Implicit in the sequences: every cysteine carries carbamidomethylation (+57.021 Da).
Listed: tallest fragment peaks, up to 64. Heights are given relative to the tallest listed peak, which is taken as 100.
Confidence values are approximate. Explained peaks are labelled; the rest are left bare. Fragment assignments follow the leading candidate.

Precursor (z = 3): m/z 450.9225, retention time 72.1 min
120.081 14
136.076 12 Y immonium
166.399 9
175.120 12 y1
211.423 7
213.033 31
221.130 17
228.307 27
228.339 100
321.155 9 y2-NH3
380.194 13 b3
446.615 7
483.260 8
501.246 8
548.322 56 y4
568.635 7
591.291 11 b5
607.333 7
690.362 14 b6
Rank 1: HELPNVLPLYR 99%
Mods: none | Formula: C63H99N17O16 | Monoisotopic mass: 1349.7456 Da | Mass error: +0.1 ppm | Matched intensity: 34% | Backbone bonds with an ion: 5 of 10 | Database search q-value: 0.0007 | Protein match: Uncharacterized metalloprotease yggG (yggG, A0AAX2J5A8) | Location: 246-256

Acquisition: Source species: Kingella kingae PYKK081. Conditions of this sample: strain: KK03; genotype: wild type; material: purified type IV pili; medium: chocolate agar. Enzymatic digestion was performed using trypsin. For these measurements the instrument was Orbitrap Exploris 480.